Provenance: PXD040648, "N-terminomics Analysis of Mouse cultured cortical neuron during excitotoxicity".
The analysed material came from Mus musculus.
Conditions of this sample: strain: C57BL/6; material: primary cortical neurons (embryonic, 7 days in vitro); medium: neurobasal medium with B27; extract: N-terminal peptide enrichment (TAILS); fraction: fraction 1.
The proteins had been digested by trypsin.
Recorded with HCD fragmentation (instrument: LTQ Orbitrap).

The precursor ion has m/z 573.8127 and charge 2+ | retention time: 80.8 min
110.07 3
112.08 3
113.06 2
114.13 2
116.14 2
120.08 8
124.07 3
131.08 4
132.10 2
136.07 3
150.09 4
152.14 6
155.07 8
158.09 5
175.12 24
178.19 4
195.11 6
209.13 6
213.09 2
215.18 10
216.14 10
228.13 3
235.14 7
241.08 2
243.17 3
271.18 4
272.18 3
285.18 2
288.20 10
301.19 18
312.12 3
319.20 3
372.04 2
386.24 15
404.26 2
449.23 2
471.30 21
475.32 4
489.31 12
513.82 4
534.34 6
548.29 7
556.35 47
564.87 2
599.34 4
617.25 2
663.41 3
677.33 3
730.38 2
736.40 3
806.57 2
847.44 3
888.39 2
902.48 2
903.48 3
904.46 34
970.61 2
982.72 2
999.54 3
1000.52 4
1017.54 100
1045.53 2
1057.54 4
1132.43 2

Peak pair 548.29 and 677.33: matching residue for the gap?
The distance between the peaks is 129.04, which fits the residue mass of glutamate (E), 129.04.

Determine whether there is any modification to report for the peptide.
Yes. What should be reported: dimethylation on the N-terminus.

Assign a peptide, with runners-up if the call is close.
[Dimethyl]-TLGGLEMELR
ID confidence: highly likely, 90%

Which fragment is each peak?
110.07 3 unassigned
112.08 3 unassigned
113.06 2 unassigned
114.13 2 unassigned
116.14 2 unassigned
120.08 8 unassigned
124.07 3 unassigned
131.08 4 unassigned
132.10 2 unassigned
136.07 3 unassigned
150.09 4 unassigned
152.14 6 unassigned
155.07 8 unassigned
158.09 5 y1-NH3
175.12 24 y1
178.19 4 unassigned
195.11 6 unassigned
209.13 6 unassigned
213.09 2 unassigned
215.18 10 a2
216.14 10 unassigned
228.13 3 int LGG
235.14 7 unassigned
241.08 2 unassigned
243.17 3 b2
271.18 4 y2-NH3
272.18 3 unassigned
285.18 2 unassigned
288.20 10 y2
301.19 18 unassigned
312.12 3 unassigned
319.20 3 unassigned
372.04 2 unassigned
386.24 15 unassigned
404.26 2 unassigned
449.23 2 unassigned
471.30 21 unassigned
475.32 4 unassigned
489.31 12 unassigned
513.82 4 unassigned
534.34 6 unassigned
548.29 7 y4
556.35 47 unassigned
564.87 2 unassigned
599.34 4 b6
617.25 2 unassigned
663.41 3 unassigned
677.33 3 y5
730.38 2 b7
736.40 3 unassigned
806.57 2 unassigned
847.44 3 y7
888.39 2 unassigned
902.48 2 unassigned
903.48 3 unassigned
904.46 34 y8
970.61 2 unassigned
982.72 2 unassigned
999.54 3 y9-H2O
1000.52 4 y9-NH3
1017.54 100 y9
1045.53 2 unassigned
1057.54 4 unassigned
1132.43 2 unassigned

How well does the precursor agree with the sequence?
The computed m/z is 573.8130; the error is therefore -0.5 ppm.

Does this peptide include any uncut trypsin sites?
None present.